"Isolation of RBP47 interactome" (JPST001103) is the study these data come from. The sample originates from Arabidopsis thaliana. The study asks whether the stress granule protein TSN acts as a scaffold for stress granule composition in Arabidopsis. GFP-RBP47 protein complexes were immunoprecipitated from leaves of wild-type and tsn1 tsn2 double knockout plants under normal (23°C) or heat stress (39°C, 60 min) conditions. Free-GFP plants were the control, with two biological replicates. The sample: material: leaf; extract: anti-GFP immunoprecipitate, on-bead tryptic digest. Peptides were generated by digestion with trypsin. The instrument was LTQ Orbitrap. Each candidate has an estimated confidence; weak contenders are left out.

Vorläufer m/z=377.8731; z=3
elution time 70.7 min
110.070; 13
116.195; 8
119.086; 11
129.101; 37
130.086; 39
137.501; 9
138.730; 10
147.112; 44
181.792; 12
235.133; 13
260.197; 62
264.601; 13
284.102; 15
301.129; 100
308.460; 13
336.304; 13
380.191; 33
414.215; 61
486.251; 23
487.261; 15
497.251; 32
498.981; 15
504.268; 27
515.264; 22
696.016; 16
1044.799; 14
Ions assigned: y1 (147.112), y2 (260.197), y4 (504.268), b2 (301.129), b3 (414.215), b4 (515.264), y1-H2O (129.101), y1-NH3 (130.086), y4-H2O (486.251), b4-H2O (497.251), imm(H) (110.070)
Likeliest peptide: YHLTIEDLK, 0.99
Modified residues: none | Calculated monoisotopic mass: 1130.5972 Da | Mass error: +0.3 ppm | Explained intensity: 69% | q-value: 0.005 | Observed mass: 1130.597 Da | Order taken from the database: Y1-H2, E6-D7